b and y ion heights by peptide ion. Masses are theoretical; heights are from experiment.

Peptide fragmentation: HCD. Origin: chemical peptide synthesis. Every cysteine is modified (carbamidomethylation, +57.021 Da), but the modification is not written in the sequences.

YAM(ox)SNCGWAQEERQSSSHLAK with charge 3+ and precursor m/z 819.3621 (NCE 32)
[147.11, 129] [y1]
[218.15, 193] [y2]
[235.11, 387] [b2]
[331.23, 97] [y3]
[382.14, 258] [b3]
[468.29, 64] [y4]
[469.18, 32] [b4]
[571.80, 129] [y10^2+]
[636.32, 129] [y11^2+]
[700.35, 129] [y12^2+]
[735.87, 516] [y13^2+]
[828.91, 226] [y14^2+]
[857.42, 741] [y15^2+]
[937.43, 612] [y16^2+]
[994.46, 516] [y17^2+]
[1037.97, 999] [y18^2+]
[1111.49, 290] [y19^2+]
[1147.01, 64] [y20^2+]

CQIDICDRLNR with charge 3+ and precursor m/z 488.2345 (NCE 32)
[175.12, 100] [y1]
[279.68, 190] [y4^2+]
[289.10, 190] [b2]
[289.16, 20] [y2]
[337.19, 20] [y5^2+]
[402.18, 20] [b3]
[402.25, 30] [y3]
[417.21, 140] [y6^2+]
[473.75, 669] [y7^2+]
[517.21, 10] [b4]
[531.26, 799] [y8^2+]
[558.35, 20] [y4]
[587.80, 999] [y9^2+]
[651.83, 160] [y10^2+]

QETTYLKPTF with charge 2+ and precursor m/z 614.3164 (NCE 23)
[166.09, 280] [y1]
[258.11, 480] [b2]
[267.13, 100] [y2]
[359.16, 130] [b3]
[364.19, 999] [y3]
[384.72, 30] [y6^2+]
[435.24, 80] [y7^2+]
[460.20, 50] [b4]
[481.25, 20] [b8^2+]
[485.77, 90] [y8^2+]
[492.28, 919] [y4]
[531.78, 100] [b9^2+]
[623.27, 70] [b5]
[736.35, 130] [b6]
[768.43, 609] [y6]
[864.45, 80] [b7]
[869.48, 310] [y7]
[961.50, 10] [b8]
[970.52, 559] [y8]
[1062.55, 30] [b9]
[1099.57, 50] [y9]